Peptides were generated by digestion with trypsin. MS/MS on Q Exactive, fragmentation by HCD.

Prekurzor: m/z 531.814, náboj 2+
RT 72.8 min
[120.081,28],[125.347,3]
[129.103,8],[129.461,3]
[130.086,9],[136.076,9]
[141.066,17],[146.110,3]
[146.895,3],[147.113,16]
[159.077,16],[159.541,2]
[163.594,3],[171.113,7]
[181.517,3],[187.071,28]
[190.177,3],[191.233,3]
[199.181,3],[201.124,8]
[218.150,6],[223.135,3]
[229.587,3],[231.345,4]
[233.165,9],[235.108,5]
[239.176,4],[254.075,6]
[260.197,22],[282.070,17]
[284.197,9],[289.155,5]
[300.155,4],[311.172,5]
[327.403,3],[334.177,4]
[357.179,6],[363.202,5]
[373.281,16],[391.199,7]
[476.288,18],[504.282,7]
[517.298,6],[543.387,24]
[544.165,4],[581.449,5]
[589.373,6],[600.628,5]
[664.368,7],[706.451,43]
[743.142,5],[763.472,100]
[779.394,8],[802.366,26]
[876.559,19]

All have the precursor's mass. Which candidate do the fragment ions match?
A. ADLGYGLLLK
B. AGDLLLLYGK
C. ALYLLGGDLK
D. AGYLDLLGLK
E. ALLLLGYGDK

Best fit: A

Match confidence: 99%
Marked peaks: {"y1-H2O": 129.103, "y1-NH3": 130.086, "imm Y": 136.076, "y1": 147.113, "a2": 159.077, "int. LG": 171.113, "b2": 187.071, "y2": 260.197, "int. GLL": 284.197, "b3": 300.155, "int. LGY": 334.177, "b4": 357.179, "y3": 373.281, "int. LGYG": 391.199, "y5": 543.387, "y6": 706.451, "y7": 763.472, "y8": 876.559}